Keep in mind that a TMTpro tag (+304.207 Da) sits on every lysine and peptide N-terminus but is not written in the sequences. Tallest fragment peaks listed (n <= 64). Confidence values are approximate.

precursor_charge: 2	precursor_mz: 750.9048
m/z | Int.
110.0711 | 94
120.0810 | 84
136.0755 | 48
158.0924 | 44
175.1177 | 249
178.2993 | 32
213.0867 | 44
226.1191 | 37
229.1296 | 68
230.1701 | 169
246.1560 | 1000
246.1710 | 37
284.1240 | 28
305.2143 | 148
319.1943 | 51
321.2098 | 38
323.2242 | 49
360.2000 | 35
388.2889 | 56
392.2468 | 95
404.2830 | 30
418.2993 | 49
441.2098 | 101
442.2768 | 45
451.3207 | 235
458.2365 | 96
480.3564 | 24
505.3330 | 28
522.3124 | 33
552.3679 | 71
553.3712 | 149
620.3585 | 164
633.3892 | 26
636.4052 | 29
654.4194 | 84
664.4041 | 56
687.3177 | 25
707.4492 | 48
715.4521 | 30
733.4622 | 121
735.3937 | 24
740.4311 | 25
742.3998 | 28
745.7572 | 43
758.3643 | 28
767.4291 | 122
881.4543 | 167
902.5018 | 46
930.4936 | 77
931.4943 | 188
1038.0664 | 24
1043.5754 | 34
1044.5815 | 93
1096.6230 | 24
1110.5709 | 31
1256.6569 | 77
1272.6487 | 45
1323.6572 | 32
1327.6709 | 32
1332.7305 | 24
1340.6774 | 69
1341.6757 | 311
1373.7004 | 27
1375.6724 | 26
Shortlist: {"SLDFYIPDAR": 0.99}
Molecular formula: C63[13C]7H106N14[15N]2O20 | Calculated mass: 1499.7945 Da | Precursor error: +0.4 ppm | Matched intensity: 49% | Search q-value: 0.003 | Source protein: Integrin alpha-8 (Itga8, A2ARA8) | Protein's organism: Mus musculus | Specificity: one end was not made by the enzyme | Order not shown by the fragments: P7-D8
Identified fragments: 120.08 imm(F) | 136.08 imm(Y) | 158.09 y1-NH3 | 175.12 y1 | 213.09 PD internal | 229.13 y2-NH3 | 246.16 y2 | 284.12 PDA internal | 305.21 intact tag | 392.25 b1 | 441.21 y4-NH3 | 458.24 y4 | 505.33 b2 | 620.36 b3 | 742.40 precursor-NH3++ | 767.43 b4 | 881.45 y7 | 902.50 a5 | 930.49 b5 | 1043.58 b6

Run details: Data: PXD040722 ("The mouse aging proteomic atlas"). The sample was obtained from Mus musculus. Sample conditions: strain: C57BL/6J; genotype: wild type; mixed in run: ages 6, 15, 24 and 30 months. The peptides come from proteins digested with trypsin. Measurements were performed with Orbitrap Fusion Lumos as the instrument.